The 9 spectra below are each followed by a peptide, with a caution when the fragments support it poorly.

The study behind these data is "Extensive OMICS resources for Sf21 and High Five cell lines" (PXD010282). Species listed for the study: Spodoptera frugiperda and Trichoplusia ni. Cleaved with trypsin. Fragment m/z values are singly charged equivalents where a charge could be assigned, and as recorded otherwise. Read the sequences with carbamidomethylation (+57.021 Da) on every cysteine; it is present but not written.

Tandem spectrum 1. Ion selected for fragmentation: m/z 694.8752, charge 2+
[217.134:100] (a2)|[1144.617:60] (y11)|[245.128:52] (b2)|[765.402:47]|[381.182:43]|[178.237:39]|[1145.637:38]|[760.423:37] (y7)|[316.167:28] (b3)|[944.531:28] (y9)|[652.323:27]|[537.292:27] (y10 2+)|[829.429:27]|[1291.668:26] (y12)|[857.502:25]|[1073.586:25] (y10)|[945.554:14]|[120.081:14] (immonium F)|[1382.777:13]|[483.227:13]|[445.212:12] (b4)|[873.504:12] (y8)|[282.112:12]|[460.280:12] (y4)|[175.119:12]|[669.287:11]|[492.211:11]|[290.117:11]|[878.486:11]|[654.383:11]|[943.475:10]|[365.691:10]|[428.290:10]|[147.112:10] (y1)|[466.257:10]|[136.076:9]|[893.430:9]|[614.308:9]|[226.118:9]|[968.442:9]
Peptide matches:
* PFAEALTQALAEK | confident, 99%
Modifications: none
Formula: C63H101N15O20
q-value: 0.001

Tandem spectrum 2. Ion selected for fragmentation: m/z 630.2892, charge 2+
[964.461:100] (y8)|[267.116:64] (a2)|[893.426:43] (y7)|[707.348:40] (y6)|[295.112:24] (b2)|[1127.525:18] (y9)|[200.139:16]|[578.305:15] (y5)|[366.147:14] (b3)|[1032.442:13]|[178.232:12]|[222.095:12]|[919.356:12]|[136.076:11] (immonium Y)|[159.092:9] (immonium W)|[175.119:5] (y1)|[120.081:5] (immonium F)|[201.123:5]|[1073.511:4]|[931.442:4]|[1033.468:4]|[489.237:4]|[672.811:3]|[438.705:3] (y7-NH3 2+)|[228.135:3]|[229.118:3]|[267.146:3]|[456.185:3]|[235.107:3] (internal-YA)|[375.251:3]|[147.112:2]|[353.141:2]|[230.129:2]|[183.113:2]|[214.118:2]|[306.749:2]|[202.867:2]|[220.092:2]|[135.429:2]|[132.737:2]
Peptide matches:
* MYAWENAFAR selected as M+1 | confident, 99%
Modifications: none
Formula: C58H79N15O15S
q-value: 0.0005

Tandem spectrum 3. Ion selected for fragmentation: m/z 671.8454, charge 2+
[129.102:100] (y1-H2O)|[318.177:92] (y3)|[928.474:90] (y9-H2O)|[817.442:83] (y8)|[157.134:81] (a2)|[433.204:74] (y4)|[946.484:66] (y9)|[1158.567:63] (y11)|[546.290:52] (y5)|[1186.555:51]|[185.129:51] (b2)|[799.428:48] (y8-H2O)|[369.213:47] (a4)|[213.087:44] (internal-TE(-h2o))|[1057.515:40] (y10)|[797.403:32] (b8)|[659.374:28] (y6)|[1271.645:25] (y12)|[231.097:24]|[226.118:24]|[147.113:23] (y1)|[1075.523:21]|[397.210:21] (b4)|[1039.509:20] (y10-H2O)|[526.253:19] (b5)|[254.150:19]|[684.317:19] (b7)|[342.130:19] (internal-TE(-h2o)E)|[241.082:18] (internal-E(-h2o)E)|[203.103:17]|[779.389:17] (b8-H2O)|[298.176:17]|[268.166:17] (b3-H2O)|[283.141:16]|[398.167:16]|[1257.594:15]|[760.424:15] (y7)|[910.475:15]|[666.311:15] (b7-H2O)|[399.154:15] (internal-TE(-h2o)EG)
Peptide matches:
* ALTE(-h2o)EGTLLDGNK | tentative, 50%
* ALT(-h2o)EEGTLLDGNK | doubtful, 25%
* ALTEE(-h2o)GTLLDGNK | doubtful, 15%
Localization is not certain.

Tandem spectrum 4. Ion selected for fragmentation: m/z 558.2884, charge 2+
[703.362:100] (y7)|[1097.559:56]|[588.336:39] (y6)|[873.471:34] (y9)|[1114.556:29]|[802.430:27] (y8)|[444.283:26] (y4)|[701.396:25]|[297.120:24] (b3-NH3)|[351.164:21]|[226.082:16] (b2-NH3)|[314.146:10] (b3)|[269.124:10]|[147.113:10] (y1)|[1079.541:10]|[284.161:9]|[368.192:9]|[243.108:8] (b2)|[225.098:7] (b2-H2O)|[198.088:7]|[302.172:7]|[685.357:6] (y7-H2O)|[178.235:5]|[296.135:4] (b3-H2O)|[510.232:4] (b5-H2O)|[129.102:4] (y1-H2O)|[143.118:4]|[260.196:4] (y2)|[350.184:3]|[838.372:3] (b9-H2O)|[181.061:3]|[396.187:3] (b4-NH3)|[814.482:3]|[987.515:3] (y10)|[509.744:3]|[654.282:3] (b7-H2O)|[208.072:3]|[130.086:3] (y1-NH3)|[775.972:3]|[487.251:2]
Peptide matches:
* QNAVN(deam)GSPSLK | confident, 99%
Modifications: deamidation on N5
Formula: C46H78N14O18
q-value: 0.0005

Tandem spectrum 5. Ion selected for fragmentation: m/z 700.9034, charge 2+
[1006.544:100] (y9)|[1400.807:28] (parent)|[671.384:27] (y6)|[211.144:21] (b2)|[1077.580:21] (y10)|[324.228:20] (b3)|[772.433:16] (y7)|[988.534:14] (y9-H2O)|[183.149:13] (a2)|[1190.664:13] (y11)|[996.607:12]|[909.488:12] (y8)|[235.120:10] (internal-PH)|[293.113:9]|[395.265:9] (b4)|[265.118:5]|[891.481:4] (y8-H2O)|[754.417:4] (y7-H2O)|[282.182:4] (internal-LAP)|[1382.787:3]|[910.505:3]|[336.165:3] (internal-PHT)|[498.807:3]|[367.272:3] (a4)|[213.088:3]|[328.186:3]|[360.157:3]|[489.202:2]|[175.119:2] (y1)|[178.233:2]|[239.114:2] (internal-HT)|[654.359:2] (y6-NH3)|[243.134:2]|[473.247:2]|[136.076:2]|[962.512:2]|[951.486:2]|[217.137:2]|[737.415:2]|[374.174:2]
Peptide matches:
* PLLAPHTPASQLR | confident, 99%
Modifications: none
Formula: C63H105N19O17
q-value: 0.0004

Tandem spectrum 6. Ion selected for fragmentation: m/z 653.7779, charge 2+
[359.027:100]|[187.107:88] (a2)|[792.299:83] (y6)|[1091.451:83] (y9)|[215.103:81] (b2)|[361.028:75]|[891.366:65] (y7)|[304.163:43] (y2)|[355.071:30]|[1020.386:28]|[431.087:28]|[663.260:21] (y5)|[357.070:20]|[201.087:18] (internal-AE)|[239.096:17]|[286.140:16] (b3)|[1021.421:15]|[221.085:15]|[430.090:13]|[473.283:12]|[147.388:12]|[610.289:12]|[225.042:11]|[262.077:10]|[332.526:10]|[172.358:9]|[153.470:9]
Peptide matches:
* DVAEVEEDDER selected as M+1 | confident, 99%
Modifications: none
Formula: C51H80N14O26
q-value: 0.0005

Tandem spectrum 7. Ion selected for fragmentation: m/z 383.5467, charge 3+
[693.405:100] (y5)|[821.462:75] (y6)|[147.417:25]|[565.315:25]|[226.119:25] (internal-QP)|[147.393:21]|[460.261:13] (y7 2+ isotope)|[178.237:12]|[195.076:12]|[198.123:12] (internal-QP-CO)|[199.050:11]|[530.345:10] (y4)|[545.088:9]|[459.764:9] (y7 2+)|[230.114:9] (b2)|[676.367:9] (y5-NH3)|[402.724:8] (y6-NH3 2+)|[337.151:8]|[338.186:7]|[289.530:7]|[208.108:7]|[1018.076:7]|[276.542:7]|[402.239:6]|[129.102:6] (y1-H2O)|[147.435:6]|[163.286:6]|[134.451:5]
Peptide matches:
* TQPQYNLRK selected as M+1 | confident, 99%
Modifications: none
Formula: C50H82N16O15
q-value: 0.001

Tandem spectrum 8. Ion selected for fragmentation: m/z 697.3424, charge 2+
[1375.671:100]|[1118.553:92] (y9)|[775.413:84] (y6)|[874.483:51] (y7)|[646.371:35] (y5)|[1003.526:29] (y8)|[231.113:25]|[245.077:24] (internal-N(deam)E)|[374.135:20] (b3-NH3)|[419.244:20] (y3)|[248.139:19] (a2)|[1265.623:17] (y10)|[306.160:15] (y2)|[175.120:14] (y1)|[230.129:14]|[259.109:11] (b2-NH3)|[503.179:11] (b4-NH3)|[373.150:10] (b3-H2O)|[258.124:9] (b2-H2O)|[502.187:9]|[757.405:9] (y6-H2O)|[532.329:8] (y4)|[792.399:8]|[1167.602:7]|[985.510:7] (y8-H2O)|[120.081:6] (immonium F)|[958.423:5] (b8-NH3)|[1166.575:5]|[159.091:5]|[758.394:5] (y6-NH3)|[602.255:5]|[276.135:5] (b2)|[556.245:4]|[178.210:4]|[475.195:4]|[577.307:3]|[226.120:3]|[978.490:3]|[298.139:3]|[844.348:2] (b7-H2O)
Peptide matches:
* QFN(deam)EVENIIMR | confident, 99%
Modifications: deamidation on N3
Formula: C60H96N16O20S
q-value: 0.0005

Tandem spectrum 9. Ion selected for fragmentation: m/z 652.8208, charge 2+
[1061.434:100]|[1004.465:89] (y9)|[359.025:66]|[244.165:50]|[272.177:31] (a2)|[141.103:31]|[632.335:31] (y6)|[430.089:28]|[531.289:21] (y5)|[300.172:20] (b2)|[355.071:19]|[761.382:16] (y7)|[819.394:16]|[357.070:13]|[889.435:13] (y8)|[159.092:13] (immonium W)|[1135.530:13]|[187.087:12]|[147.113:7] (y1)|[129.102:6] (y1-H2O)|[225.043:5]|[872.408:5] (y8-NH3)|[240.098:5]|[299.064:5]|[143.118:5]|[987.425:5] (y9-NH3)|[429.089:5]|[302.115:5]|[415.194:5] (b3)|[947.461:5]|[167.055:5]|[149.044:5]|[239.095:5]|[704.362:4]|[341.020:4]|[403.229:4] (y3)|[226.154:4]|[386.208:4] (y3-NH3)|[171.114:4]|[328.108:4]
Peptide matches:
* LWDQETGAQQK selected as M+1 | confident, 99%
Modifications: none
Formula: C56H86N16O20
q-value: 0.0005